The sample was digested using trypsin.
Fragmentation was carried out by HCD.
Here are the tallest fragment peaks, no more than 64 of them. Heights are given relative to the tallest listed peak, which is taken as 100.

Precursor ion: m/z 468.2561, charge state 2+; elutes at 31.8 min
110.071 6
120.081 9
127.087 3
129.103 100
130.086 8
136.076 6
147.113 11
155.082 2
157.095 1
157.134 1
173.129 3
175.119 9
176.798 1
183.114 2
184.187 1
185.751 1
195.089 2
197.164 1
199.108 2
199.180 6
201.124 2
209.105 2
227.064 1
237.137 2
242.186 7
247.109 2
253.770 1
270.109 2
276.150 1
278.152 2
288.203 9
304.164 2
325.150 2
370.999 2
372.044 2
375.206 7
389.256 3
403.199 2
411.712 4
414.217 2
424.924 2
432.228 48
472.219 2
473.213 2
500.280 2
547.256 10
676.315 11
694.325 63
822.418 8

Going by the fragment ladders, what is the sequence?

The precursor at m/z 468.2561 with charge 2+ has a neutral mass of 934.498 Da.

y series | from C-terminus | start H2O + H+ (19.018):
y1 147.113: +128.095 = K
y2 278.152: +131.039 = M
y3 375.206: +97.054 = P
y4 432.228: +57.022 = G
y5 547.256: +115.028 = D
y6 694.325: +147.069 = F
y7 822.418: +128.093 = K
From the last y ion to the whole peptide (MH+): 113.09 = L/I

We read the b series from the N-terminus, starting from a proton (1.007):
b2 242.186: +241.179 = maybe K + L/I; order not shown
b3 389.256: +147.070 = F

Match: LKFDGPMK, calculated mass 934.495 Da. Caveat: nothing in these steps tells L from I.

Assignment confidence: secure
Annotated peaks: {"imm. F": 120.081, "int GP-CO": 127.087, "y1-H2O": 129.103, "y1-NH3": 130.086, "y1": 147.113, "int GP": 155.082, "b2": 242.186, "int DGP": 270.109, "y2": 278.152, "y3": 375.206, "b3": 389.256, "y7-NH3^2": 403.199, "y7^2": 411.712, "y4-H2O": 414.217, "y4": 432.228, "y5": 547.256, "y6-H2O": 676.315, "y6": 694.325, "y7": 822.418}